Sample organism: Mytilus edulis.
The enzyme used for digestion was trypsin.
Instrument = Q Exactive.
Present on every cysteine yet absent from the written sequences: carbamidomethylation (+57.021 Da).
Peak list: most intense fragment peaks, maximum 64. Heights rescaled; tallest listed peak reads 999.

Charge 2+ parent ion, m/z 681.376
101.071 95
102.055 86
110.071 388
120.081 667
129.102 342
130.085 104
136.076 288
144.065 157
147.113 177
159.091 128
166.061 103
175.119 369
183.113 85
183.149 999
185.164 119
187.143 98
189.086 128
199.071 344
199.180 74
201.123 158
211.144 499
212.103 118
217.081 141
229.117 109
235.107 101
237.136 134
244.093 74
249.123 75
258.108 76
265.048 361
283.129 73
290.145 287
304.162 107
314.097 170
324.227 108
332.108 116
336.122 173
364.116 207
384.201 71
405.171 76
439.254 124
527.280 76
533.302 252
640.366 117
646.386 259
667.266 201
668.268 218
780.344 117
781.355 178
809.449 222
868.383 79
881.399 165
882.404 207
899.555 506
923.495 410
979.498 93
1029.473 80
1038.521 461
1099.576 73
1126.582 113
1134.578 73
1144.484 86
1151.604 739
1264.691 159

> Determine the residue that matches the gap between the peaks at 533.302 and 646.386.
Here the gap is 113.084, a match for leucine or isoleucine (L/I) with its residue mass of 113.084.

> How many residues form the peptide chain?
The peptide is 12 residues long.

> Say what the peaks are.
175.119 y1+ +R, 533.302 y5+, 646.386 y6+ +I, 809.449 y7+ +Y, 923.495 y8+ +N, 1038.521 y9+ +D, 1151.604 y10+ +L, 1264.691 y11+ +I, 211.144 b2+ +PI, 324.227 b3+ +L, 439.254 b4+ +D, 1134.578 y10-NH3+, 183.149 a2+, 136.076 Imm-Y

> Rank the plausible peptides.
PILDNYISALSR
Conf.: very strong
Lower-ranked matches: none

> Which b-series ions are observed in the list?
b2, b3 and b4.